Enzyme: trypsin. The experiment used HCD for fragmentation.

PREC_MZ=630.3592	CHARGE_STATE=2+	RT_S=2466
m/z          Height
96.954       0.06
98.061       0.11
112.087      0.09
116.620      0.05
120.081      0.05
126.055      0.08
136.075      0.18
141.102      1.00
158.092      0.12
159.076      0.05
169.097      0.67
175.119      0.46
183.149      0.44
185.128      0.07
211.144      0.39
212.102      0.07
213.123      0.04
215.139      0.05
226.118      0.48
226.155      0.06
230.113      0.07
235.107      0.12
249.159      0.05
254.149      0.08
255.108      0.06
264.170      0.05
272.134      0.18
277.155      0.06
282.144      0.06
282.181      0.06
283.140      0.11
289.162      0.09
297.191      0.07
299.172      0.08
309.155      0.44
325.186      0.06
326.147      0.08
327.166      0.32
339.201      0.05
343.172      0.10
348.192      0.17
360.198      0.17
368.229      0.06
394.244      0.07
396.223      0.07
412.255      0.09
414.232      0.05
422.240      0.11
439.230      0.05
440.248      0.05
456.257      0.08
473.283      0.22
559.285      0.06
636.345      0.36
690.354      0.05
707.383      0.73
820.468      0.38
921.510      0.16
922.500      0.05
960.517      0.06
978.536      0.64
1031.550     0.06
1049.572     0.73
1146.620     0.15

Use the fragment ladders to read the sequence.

In neutral form, the 2+ precursor at m/z 630.3592 has a mass of 1258.704 Da.

We read the y series from the C-terminus, starting from water plus a proton (19.018):
y1 175.119: +156.101 = R
y2 289.162: +114.043 = N
y3 360.198: +71.036 = A
y4 473.283: +113.085 = L/I
y5 636.345: +163.062 = Y
y6 707.383: +71.038 = A
y7 820.468: +113.085 = L/I
y8 921.510: +101.042 = T
y9 978.536: +57.026 = G
y10 1049.572: +71.036 = A
y11 1146.620: +97.048 = P
From the final y ion to the full peptide (MH+): 113.09 = L/I

For the b series, read from the N-terminus and start from a proton (1.007):
b2 211.144: +210.137 = a gap consistent with L/I + P
b3 282.181: +71.037 = A
b4 339.201: +57.020 = G
b5 440.248: +101.047 = T

The match is LPAGTIAYLANR (calculated mass 1258.703 Da). Telling L from I takes more than these masses.

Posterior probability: 99%
Explained peaks: y1 = 175.119 | y2 = 289.162 | y3 = 360.198 | y4 = 473.283 | y5 = 636.345 | y6 = 707.383 | y7 = 820.468 | y8 = 921.510 | y9 = 978.536 | y10 = 1049.572 | y11 = 1146.620 | b2 = 211.144 | b3 = 282.181 | b4 = 339.201 | b5 = 440.248 | y1-NH3 = 158.092 | y2-NH3 = 272.134 | y3-NH3 = 343.172 | y4-NH3 = 456.257 | y6-NH3 = 690.354 | y9-H2O = 960.517 | b3-H2O = 264.170 | b5-H2O = 422.240 | a2 = 183.149 | a5 = 412.255 | internal PA-CO = 141.102 | internal GT = 159.076 | internal PA = 169.097 | internal IA = 185.128 | internal AGT-H2O = 212.102 | internal TI = 215.139 | internal PAG = 226.118 | internal AGT = 230.113 | internal AY = 235.107 | internal YL-CO = 249.159 | internal YL = 277.155 | internal LAN = 299.172 | internal PAGT = 327.166 | internal IAY = 348.192 | imm(R-NH3) = 112.087 | imm(Y) = 136.075